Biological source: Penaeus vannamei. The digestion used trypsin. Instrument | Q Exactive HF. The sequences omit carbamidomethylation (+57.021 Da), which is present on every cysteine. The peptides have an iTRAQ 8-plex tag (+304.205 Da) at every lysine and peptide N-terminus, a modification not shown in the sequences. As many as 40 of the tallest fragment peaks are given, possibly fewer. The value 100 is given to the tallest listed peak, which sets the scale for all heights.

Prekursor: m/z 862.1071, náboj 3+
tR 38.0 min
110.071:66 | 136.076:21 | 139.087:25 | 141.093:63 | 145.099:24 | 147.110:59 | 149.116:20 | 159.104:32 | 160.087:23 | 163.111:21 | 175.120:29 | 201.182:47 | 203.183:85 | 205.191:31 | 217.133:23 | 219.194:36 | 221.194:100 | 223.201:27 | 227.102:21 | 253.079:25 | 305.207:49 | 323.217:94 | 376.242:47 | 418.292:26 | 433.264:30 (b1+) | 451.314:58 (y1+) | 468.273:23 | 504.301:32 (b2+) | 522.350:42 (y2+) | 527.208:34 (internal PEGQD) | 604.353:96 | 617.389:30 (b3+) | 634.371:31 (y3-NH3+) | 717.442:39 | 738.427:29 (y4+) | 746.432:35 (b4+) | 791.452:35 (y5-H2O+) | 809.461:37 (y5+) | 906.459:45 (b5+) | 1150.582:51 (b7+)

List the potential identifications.
QAIECPFPEGQDVASEAK
Match probability: 0.99
Other candidates: nothing close

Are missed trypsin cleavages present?
None were missed.